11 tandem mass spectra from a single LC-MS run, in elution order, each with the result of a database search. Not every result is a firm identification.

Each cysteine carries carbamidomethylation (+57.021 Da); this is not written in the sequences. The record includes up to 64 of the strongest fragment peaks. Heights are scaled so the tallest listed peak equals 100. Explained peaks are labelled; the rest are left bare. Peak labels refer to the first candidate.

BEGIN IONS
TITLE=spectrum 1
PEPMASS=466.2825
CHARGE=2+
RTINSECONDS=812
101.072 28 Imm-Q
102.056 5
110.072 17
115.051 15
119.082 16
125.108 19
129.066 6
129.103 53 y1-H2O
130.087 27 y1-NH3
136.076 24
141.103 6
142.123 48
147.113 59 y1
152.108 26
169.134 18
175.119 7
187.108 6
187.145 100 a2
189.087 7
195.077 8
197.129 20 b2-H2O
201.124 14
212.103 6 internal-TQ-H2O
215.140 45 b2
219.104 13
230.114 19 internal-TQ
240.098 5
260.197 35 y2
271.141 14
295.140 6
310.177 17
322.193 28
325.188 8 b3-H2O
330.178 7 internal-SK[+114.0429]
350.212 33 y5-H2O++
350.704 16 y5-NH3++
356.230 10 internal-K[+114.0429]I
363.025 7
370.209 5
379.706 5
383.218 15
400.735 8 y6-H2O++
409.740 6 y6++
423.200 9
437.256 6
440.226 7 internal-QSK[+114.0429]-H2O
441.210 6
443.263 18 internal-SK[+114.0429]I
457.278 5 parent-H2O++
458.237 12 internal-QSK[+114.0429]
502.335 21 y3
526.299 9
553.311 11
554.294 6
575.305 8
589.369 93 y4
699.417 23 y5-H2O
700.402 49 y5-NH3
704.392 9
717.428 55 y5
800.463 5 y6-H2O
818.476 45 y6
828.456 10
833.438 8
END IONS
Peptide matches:
  LTQSK[+114.0429]IK (confidence 98%)
Calculated mass: 930.5498 Da | Cleavages seen: 6 of 6 | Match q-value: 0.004

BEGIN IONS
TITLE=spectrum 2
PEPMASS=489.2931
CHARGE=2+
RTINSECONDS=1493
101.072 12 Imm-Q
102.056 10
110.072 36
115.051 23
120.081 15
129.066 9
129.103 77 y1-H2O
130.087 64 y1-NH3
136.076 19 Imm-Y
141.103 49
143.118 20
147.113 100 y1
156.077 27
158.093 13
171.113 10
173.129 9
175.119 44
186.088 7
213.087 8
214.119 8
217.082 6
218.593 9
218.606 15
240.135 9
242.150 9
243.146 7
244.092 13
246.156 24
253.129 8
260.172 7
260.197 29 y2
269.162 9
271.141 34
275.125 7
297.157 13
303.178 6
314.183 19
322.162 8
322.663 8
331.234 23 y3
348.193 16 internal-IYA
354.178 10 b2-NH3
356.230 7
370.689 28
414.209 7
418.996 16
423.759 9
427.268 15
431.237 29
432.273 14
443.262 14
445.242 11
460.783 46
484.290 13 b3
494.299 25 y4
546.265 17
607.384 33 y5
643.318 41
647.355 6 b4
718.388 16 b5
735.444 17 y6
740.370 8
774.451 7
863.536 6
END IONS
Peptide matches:
  K[+114.0429]QIYAIK (confidence 95%)
Calculated mass: 976.5706 Da | Cleavages seen: 6 of 6 | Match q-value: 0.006

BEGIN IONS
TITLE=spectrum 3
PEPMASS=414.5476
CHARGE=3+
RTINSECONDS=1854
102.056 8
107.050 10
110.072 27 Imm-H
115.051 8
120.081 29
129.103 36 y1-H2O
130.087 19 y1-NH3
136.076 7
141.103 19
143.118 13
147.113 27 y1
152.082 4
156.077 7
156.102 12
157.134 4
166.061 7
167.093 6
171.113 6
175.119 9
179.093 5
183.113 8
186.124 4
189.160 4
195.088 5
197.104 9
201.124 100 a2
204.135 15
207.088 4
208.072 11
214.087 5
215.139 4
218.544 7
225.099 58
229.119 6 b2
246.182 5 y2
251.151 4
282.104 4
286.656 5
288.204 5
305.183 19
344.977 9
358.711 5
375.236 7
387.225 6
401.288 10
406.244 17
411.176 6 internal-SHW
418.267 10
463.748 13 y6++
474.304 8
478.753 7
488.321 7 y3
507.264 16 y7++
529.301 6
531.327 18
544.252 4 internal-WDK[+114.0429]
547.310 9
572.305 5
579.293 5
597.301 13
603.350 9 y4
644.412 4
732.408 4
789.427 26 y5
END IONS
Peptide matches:
  DISHWDK[+114.0429]VK (confidence 99%)
Calculated mass: 1240.6200 Da | Cleavages seen: 7 of 8 | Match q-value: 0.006

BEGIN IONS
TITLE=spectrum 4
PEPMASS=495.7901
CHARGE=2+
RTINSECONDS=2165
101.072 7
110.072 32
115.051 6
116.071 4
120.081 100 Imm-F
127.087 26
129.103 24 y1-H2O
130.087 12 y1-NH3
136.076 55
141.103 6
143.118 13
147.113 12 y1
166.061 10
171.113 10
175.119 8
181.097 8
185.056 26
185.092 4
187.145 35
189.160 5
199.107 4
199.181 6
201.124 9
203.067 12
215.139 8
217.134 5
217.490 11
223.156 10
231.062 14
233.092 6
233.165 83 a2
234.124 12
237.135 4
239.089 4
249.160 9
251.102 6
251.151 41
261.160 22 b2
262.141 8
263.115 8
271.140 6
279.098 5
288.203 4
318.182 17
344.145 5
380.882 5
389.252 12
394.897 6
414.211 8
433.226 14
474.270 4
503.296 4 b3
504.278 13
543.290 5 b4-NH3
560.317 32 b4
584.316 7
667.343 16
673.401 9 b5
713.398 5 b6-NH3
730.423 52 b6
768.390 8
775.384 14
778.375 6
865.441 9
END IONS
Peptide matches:
  FLK[+114.0429]GLGNK (confidence 75%)
  anything else (confidence 25%)

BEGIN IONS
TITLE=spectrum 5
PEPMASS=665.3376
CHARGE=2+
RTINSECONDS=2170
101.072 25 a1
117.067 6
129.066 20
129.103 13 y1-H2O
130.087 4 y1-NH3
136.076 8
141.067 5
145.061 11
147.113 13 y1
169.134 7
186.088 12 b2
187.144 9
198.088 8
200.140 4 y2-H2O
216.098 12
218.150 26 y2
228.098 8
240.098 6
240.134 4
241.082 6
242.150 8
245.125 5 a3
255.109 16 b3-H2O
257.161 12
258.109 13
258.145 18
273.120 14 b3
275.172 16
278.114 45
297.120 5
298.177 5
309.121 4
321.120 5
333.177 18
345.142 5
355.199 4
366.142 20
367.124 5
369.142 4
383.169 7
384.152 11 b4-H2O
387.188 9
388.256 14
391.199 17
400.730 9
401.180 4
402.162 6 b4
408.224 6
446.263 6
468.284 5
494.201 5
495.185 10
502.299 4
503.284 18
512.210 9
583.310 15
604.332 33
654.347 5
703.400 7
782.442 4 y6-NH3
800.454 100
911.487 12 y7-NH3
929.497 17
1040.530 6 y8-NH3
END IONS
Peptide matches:
  QGSEELPK[+114.0429]EAK (confidence 75%)
  anything else (confidence 25%)

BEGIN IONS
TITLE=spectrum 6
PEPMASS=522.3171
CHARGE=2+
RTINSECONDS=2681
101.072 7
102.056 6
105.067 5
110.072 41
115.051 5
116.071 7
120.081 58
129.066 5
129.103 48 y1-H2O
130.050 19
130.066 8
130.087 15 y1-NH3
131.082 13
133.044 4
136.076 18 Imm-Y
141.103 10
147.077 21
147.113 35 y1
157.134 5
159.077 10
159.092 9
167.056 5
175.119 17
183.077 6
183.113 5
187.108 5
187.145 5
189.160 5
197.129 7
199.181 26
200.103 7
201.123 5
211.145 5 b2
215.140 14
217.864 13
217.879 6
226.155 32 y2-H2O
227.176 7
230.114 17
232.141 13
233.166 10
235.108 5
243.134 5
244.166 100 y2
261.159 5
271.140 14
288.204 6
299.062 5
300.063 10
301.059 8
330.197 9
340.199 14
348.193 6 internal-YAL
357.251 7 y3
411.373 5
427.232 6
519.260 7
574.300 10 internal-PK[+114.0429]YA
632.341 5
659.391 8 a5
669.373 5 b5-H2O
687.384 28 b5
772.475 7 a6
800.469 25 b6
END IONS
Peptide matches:
  LPK[+114.0429]YALPK (confidence 50%)
  anything else (confidence 50%)

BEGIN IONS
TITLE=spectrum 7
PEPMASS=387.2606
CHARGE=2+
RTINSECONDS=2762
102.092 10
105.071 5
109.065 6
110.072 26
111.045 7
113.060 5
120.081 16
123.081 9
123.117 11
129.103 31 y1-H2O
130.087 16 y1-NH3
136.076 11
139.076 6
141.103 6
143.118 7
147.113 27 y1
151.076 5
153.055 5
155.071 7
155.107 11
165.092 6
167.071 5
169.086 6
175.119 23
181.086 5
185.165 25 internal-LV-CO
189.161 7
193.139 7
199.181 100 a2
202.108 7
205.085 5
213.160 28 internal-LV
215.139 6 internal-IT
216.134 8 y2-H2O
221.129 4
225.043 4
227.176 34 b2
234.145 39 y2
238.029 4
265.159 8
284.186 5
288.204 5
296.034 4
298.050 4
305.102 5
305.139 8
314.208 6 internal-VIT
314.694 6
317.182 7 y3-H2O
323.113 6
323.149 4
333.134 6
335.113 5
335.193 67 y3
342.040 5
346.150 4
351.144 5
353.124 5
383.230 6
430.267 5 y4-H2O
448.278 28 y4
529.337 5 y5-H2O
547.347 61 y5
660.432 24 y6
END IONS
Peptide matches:
  ILVITSK (confidence 98%)
Calculated mass: 772.5058 Da | Cleavages seen: 6 of 6 | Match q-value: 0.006

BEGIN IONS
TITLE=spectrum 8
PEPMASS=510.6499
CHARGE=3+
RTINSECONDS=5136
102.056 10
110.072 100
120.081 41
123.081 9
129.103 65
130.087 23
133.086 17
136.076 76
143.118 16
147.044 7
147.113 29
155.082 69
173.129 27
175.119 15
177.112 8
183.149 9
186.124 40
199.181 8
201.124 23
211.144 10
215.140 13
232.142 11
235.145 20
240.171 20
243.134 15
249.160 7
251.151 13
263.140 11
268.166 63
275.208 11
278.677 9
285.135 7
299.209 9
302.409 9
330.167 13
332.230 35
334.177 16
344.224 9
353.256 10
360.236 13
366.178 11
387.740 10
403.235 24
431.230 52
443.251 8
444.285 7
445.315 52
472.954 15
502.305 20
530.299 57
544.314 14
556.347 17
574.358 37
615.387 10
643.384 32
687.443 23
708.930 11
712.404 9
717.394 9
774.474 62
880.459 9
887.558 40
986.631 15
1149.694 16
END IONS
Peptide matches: not identified

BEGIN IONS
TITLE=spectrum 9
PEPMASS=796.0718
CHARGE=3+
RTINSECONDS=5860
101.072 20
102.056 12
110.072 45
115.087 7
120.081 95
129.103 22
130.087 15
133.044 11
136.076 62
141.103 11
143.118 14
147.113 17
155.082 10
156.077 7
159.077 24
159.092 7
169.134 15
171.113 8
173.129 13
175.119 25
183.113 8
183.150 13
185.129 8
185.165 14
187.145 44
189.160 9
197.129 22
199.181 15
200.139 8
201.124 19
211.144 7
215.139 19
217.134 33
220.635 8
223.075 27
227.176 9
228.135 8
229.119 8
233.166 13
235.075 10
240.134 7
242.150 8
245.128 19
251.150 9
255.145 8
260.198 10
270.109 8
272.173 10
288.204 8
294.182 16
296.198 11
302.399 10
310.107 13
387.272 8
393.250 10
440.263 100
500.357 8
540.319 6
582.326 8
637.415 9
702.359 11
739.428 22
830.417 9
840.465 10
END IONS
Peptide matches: no peptide assigned

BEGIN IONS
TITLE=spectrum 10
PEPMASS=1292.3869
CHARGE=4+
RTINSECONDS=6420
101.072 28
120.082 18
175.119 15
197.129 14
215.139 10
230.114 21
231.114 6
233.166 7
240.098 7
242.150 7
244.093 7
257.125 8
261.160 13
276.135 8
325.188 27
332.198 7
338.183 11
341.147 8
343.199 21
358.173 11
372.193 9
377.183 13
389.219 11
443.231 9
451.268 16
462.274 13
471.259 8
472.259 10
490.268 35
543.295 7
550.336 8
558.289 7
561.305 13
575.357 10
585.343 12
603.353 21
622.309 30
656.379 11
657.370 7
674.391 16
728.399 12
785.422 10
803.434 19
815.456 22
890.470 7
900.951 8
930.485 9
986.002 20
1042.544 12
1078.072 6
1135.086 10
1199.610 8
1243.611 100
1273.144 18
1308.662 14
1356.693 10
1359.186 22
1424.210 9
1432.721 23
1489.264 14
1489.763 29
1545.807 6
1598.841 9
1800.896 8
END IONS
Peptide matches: none found

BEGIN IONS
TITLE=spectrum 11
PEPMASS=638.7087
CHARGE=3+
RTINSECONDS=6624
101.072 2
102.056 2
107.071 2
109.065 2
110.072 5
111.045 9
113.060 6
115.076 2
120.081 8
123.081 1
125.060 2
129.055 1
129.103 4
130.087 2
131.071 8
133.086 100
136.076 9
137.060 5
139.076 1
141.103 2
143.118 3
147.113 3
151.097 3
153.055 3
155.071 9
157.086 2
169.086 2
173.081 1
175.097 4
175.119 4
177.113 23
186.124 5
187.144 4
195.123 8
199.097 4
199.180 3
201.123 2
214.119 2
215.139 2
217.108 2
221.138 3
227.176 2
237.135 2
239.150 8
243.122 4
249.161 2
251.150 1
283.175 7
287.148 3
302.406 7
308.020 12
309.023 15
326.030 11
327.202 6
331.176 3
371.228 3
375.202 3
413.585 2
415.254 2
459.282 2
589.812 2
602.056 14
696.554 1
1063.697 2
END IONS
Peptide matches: unknown

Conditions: The sample was taken from Homo sapiens. The sample: strain: U2OS; material: cells; treatment: MG132 (proteasome inhibitor); dose: 10 µM; time: 4 h; medium: DMEM with 10% fetal bovine serum; extract: diGly (K-ε-GG) antibody enrichment; fraction: pool P2. The peptides come from proteins digested with trypsin. Instrument: Q Exactive, HCD.